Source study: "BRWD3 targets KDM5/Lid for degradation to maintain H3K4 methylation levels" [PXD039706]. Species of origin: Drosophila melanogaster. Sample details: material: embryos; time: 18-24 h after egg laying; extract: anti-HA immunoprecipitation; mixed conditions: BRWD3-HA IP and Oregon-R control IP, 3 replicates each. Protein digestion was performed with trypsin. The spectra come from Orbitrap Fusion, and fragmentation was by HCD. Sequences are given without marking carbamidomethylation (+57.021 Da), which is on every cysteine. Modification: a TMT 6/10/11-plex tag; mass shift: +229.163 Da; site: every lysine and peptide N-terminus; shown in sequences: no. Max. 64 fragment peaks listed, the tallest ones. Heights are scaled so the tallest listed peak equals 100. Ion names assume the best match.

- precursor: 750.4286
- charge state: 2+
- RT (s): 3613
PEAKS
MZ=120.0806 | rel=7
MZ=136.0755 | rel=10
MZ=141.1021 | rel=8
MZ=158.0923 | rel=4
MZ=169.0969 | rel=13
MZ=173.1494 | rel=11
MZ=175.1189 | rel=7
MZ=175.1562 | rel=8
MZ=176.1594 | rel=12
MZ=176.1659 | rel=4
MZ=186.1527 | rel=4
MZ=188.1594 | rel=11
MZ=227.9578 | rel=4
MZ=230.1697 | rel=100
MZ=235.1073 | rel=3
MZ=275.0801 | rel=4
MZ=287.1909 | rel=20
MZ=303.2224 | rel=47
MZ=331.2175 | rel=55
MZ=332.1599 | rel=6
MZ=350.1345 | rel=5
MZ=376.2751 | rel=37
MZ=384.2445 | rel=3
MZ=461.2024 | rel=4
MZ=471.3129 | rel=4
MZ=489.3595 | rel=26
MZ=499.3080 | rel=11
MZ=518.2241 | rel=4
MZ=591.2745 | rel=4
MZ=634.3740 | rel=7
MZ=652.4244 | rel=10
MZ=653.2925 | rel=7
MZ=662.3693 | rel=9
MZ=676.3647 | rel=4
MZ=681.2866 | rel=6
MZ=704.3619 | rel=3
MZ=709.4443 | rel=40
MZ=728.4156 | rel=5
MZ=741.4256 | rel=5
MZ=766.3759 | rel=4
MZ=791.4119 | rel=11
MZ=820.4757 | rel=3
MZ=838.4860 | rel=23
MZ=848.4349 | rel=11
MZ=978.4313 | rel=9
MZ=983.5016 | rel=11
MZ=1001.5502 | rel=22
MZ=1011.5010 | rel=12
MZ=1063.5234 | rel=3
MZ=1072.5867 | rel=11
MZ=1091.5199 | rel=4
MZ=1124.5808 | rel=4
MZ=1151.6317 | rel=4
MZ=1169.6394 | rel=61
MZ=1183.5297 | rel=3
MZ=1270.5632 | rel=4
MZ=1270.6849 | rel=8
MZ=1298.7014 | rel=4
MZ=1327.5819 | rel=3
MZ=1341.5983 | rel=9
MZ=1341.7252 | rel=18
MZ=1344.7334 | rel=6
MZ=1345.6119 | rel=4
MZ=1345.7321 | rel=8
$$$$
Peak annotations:
- immonium Y, 136.08
- internal PA-28, 141.10
- internal PA, 169.10
- cleaved tag, 230.17
- internal AY, 235.11
- a1, 303.22
- b1, 331.22
- internal PAY, 332.16
- internal YEG, 350.13
- y1, 376.28
- internal PAYE, 461.20
- a3, 471.31
- y2, 489.36
- b3, 499.31
- internal PAYEG, 518.22
- a4, 634.37
- y3, 652.42
- b4, 662.37
- internal PAYEGY, 681.29
- y4, 709.44
- prec-18(2+), 741.43
- b5, 791.41
- y5-18, 820.48
- y5, 838.49
- b6, 848.43
- a7, 983.50
- y6, 1001.55
- b7, 1011.50
- y7, 1072.59
- b8, 1124.58
- y8-18, 1151.63
- y8, 1169.64
Call: TPAYEGYLK
Assignment confidence: firm, 99%
Chemical formula: C65[13C]8H112N12[15N]2O19; Calculated monoisotopic mass: 1498.8437 Da; Mass error: -0.7 ppm; Intensity explained: 74%; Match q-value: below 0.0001; From protein: Nuclear pore complex protein Nup205 (Nup205, Q8IQV9); Position in protein: 738-746; Species: Drosophila melanogaster; Residues whose order the peaks leave open: none